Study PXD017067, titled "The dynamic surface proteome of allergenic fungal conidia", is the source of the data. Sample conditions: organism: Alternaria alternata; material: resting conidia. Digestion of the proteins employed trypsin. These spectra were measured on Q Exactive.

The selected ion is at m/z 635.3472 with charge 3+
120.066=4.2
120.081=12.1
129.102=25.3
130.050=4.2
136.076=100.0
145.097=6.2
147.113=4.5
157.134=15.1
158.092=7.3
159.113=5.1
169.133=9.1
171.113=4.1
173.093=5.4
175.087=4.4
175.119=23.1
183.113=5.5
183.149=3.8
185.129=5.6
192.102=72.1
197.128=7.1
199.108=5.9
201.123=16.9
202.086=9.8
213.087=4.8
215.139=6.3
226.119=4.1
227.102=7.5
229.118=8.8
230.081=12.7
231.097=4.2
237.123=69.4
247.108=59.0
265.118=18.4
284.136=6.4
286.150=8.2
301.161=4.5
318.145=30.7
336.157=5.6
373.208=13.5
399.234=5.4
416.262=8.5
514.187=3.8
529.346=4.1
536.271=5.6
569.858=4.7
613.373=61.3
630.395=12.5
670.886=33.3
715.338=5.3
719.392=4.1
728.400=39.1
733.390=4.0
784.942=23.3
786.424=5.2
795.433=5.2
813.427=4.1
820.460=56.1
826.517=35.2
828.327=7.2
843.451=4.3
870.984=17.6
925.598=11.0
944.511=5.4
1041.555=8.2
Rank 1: YTAIDDSGRVPVTIIGAR, 0.99
Modified residues: none
Calculated monoisotopic mass: 1903.0163 Da
Error: +1.8 ppm
Backbone bonds with an ion: 12 of 17
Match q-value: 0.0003
Precursor neutral mass: 1903.020 Da
Ion assignments: imm Y 136.076; internal-TA-CO 145.097; internal-AI-CO 157.134; y1-NH3 158.092; internal-VP-CO 169.133; internal-IG 171.113; internal-TA 173.093; y1 175.119; internal-VT-H2O 183.113; internal-AI 185.129; internal-VP 197.128; internal-VT 201.123; internal-TI 215.139; internal-ID 229.118; a2 237.123; b2-H2O 247.108; b2 265.118; y3-NH3 286.150; internal-SGR 301.161; b3-H2O 318.145; b3 336.157; y4-NH3 399.234; y4 416.262; y5 529.346; y11²⁺ 569.858; y12²⁺ 613.373; y6 630.395; y13²⁺ 670.886; y14-H2O²⁺ 719.392; y14²⁺ 728.400; y15²⁺ 784.942; y16²⁺ 820.460; y8 826.517; y17²⁺ 870.984